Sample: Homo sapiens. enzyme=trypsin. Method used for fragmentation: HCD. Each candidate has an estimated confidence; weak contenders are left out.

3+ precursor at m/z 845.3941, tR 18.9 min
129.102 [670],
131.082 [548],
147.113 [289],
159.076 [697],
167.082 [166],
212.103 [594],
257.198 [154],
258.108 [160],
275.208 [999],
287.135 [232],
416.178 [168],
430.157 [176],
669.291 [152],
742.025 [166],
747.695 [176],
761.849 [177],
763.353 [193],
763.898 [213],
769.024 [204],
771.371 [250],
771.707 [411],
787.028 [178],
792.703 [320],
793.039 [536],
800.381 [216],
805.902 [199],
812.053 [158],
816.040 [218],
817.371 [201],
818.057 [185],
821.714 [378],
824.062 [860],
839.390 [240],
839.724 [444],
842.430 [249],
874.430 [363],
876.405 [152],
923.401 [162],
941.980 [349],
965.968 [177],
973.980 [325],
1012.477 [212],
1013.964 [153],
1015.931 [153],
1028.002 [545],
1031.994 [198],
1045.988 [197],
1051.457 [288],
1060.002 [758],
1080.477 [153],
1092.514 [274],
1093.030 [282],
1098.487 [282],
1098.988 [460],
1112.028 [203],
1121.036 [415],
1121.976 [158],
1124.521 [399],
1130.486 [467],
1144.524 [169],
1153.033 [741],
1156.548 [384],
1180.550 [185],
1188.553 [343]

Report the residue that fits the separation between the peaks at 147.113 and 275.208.
The separation is 128.095, consistent with lysine (K) at residue mass 128.095.

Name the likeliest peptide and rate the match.
ASAGEGDQAHREQGKEQAM[Oxidation]FDKK
Match confidence: secure, 99%
Runners-up: none close

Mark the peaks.
- y1-H2O, 129.102
- a2, 131.082
- y1, 147.113
- b2, 159.076
- b3-H2O, 212.103
- y2-H2O, 257.198
- int(EQ), 258.108
- y2, 275.208
- b4, 287.135
- b5, 416.178
- int(EGDQ), 430.157
- b13 2+, 669.291
- b15 2+, 761.849
- y20 3+, 769.024
- y21 3+, 792.703
- y21 3+ isotope, 793.039
- y13 2+, 805.902
- b16-H2O 2+, 817.371
- y22 3+, 821.714
- parent-CH4SO 3+, 824.062
- parent-H2O 3+, 839.390
- parent-NH3 3+, 839.724
- y14-CH4SO 2+, 842.430
- y14 2+, 874.430
- y16-CH4SO 2+, 941.980
- y16 2+, 973.980
- y8, 1012.477
- y18-CH4SO 2+, 1028.002
- y18 2+, 1060.002
- b11, 1080.477
- y20-CH4SO 2+, 1121.036
- b21-NH3 2+, 1121.976
- y19 2+, 1124.521
- b21 2+, 1130.486
- y20-NH3 2+, 1144.524
- y20 2+, 1153.033
- y21-CH4SO 2+, 1156.548
- y21 2+, 1188.553